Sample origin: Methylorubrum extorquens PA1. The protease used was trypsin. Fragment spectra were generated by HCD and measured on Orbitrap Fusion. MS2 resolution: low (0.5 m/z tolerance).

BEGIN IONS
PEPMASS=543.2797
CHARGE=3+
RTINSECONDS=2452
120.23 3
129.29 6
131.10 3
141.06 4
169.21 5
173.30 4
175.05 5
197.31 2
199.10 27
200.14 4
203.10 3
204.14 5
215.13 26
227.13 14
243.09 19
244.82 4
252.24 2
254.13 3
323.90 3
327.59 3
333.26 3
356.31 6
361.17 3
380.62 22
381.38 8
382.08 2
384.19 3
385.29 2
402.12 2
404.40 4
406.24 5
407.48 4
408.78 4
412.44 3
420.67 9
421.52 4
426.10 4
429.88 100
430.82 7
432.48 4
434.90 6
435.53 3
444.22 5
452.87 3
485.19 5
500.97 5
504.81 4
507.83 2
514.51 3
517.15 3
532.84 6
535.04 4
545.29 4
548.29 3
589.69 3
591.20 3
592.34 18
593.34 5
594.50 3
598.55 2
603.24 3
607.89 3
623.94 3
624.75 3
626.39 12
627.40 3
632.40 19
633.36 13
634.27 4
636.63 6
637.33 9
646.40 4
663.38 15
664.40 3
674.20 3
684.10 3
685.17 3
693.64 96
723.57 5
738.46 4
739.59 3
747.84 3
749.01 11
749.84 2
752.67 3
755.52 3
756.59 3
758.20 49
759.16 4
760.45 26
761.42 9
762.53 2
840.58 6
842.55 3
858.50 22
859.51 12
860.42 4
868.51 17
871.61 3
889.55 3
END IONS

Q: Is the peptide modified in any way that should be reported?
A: Yes. Modification list: carbamidomethylation on C13.

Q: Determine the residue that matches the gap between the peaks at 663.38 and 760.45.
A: Difference 97.07, in line with proline (P) (residue mass 97.05).

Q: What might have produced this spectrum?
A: IELNRLEPAGEAC(cam)R [99%]

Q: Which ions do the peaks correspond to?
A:
mz,ion
406.24,y3
592.34,y5
663.38,y6
760.45,y7
380.62,y7^2
693.64,y12^2
758.20,y13^2
243.09,b2
356.31,b3
626.39,b5
868.51,b7
749.01,y13-18^2
215.13,a2
593.34,y5 isotope
627.40,b5 isotope
664.40,y6 isotope
761.42,y7 isotope

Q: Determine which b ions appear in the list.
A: b2, b3, b5 and b7.

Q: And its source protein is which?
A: Tat pathway signal protein (KEC54_09290, A0AAX3WJJ4), residues 50 to 63; it is shared, with other genes numbering 2.